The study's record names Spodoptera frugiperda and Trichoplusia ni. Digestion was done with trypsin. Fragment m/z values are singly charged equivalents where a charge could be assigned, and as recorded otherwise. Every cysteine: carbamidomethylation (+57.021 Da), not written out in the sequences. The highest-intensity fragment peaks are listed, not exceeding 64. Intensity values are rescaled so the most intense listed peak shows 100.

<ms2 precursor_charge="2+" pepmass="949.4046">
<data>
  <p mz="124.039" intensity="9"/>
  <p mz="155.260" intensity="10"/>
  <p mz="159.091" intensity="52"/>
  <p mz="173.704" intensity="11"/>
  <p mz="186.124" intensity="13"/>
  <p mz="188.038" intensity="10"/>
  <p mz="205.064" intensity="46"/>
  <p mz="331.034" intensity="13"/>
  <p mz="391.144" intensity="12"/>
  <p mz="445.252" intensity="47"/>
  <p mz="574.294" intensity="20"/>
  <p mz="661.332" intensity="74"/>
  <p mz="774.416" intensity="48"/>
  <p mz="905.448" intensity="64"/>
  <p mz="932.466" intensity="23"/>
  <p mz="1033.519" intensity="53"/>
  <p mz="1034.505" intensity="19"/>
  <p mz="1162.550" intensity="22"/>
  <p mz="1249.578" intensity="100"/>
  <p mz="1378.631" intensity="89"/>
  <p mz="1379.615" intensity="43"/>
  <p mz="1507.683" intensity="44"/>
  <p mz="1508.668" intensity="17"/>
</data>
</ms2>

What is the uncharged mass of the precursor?
In daltons, 1896.795, from (m/z − 1.00728) × 2.

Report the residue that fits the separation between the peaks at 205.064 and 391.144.
That is a gap of 186.080, so it matches tryptophan (W) (residue mass 186.079).

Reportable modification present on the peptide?
Yes - oxidation on M2.

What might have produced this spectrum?
GM(ox)WEESEQMLSEAQAR (almost certain)

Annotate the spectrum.
ion	m/z
y11	1249.578
y12	1378.631
y6	661.332
y8	905.448
y9	1033.519
immonium W	159.091
y7	774.416
y4	445.252
b2	205.064
y13	1507.683
y10	1162.550
y5	574.294
b3	391.144

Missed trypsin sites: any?
Zero missed sites.

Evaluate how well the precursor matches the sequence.
The error is -1.9 ppm relative to the theoretical m/z of 949.4064.

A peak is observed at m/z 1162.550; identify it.
You are looking at y10 at m/z 1162.550, which corresponds to the last 10 residues (EQMLSEAQAR), charge 1+.